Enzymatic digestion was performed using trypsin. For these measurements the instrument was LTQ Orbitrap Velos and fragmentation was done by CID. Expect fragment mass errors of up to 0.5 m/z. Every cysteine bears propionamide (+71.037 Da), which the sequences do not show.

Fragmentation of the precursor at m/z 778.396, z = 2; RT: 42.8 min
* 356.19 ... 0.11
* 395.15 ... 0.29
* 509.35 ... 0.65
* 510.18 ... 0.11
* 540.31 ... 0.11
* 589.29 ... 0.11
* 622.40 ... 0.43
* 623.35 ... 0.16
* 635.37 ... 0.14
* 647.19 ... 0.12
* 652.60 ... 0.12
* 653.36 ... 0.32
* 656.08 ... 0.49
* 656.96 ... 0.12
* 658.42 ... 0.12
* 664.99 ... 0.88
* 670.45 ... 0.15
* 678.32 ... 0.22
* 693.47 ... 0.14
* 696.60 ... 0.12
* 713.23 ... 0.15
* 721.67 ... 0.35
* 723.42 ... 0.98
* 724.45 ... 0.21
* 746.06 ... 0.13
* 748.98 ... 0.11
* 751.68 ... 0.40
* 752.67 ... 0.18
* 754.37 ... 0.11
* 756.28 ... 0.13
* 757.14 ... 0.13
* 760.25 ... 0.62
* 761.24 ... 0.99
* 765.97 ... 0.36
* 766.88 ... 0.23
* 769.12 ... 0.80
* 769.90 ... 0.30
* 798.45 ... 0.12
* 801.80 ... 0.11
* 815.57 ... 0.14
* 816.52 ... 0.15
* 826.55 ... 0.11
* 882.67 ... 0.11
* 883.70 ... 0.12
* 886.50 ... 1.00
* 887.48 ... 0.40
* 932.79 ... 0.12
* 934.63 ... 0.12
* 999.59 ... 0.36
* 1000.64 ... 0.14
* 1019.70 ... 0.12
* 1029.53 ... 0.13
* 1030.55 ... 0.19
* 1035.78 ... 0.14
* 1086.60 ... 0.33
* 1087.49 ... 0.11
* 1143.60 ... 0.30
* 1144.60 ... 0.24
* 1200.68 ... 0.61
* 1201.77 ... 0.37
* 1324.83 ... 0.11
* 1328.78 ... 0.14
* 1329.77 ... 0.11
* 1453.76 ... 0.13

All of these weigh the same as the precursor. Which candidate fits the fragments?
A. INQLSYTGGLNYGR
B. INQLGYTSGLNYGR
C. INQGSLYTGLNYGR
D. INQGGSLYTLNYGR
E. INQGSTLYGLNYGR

D, that is, INQGGSLYTLNYGR.

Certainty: 99%
Interpreted peaks: b3 356.19, y3 or b4-H2O 395.15, y4 509.35, y4 isotope 510.18, b6-NH3 540.31, y5 622.40, y5 isotope 623.35, b7-NH3 653.36, y12^2 664.99, b7 670.45, y6 723.42, y6 isotope 724.45, p-H2O^2 769.12, b8-NH3 816.52, y7 886.50, y7 isotope 887.48, b9 934.63, y8 999.59, y8 isotope 1000.64, b10-H2O 1029.53, b10-NH3 1030.55, y9 1086.60, y9 isotope 1087.49, y10 1143.60, y11 1200.68, y11 isotope 1201.77, b12 1324.83, y12 1328.78, y12 isotope 1329.77